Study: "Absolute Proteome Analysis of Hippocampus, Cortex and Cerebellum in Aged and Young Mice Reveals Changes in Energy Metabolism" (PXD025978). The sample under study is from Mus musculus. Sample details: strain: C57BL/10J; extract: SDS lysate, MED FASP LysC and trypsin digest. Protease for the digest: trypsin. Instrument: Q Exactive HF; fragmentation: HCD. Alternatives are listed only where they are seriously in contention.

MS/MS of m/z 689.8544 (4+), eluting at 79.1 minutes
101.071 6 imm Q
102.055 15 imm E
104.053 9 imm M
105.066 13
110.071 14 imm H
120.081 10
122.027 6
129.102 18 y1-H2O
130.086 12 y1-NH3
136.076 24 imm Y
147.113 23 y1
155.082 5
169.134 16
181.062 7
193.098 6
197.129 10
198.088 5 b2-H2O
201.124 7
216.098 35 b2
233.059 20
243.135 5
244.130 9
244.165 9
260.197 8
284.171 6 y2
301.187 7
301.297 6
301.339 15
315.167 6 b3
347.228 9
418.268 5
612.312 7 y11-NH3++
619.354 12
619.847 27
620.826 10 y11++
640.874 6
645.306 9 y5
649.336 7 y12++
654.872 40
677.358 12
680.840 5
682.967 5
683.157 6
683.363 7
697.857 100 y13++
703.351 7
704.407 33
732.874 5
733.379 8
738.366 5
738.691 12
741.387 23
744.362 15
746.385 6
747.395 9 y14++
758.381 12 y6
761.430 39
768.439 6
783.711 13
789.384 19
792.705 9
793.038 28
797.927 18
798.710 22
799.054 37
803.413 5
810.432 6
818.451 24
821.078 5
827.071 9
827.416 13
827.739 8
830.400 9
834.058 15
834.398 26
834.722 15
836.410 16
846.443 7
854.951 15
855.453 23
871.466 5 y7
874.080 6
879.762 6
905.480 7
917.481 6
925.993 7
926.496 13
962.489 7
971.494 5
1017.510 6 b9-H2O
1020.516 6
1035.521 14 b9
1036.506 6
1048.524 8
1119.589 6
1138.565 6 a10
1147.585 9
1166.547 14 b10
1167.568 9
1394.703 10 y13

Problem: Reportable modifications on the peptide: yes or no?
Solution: No, nothing to report.

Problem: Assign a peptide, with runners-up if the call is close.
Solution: SQVSIRYNSMPVPGPNGTILMETHK, probability 99%

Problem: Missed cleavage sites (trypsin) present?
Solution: The peptide has 1, after R6.

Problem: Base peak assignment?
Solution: The m/z 697.857 peak is y13++, meaning the last 13 residues (PGPNGTILMETHK), charge 2+.